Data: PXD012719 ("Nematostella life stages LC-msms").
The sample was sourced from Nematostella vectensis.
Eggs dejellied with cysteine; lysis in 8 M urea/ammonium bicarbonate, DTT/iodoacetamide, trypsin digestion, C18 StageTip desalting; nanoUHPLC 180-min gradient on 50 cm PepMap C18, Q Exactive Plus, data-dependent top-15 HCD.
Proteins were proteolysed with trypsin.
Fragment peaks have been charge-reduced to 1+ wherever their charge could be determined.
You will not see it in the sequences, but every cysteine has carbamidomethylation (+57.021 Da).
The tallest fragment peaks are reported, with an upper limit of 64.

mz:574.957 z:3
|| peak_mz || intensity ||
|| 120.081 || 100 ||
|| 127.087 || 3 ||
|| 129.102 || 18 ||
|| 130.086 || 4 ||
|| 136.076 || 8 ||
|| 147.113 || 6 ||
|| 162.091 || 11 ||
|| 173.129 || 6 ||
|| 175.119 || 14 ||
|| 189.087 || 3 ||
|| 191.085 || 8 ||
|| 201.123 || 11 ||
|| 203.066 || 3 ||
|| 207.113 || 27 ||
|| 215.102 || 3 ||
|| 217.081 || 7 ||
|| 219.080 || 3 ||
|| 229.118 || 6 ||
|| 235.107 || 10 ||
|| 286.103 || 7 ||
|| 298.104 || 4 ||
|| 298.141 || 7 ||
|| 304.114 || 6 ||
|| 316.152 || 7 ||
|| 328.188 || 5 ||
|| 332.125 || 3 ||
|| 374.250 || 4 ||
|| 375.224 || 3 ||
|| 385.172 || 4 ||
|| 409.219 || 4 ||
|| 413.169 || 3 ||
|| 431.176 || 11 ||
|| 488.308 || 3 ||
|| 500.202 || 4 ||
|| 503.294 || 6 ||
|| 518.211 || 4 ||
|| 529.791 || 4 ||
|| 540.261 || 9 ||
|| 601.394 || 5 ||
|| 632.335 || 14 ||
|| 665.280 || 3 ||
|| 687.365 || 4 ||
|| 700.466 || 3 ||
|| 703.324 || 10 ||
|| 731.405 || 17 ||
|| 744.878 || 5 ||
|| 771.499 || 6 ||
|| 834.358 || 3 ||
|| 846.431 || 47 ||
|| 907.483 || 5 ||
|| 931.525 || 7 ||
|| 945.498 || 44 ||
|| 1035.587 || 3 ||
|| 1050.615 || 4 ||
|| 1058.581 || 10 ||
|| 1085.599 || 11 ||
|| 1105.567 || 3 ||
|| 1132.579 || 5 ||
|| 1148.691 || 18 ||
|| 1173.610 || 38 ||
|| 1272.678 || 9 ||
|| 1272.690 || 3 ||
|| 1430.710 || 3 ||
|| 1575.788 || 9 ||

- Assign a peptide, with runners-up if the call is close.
  FSDTVDIVDVEEAKR (99%)

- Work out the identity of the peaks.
    120.081 imm(F)
  173.129 internal TV-28
  175.119 y(1)
  189.087 internal DT-28
  201.123 internal TV
  203.066 internal SD
  207.113 a(2)
  215.102 internal VD
  217.081 internal DT
  229.118 internal DI
  235.107 b(2)
  286.103 internal SDT-18
  298.141 internal DTV-18
  304.114 internal SDT
  316.152 internal DTV
  328.188 internal VDI
  332.125 b(3)-18
  374.250 y(3)
  431.176 internal DTVD
  503.294 y(4)
  529.791 y(9)^2
  632.335 y(5)
  665.280 b(6)
  687.365 y(12)^2
  731.405 y(6)
  744.878 y(13)^2
  846.431 y(7)
  945.498 y(8)
  1058.581 y(9)
  1173.610 y(10)
  1272.678 y(11)
  1575.788 y(14)

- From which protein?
  MCM AAA-lid domain-containing protein (NEMVEDRAFT_v1g5909, A7T9E8), residues 50 to 64.

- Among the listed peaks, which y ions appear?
  y1, y3, y4, y5, y6, y7, y8, y9, y10, y11, y12, y13 and y14.

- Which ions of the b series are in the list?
  b2 and b6.

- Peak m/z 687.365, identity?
  m/z 687.365 is labelled y(12)^2, which refers to the last 12 residues (TVDIVDVEEAKR), charge 2+.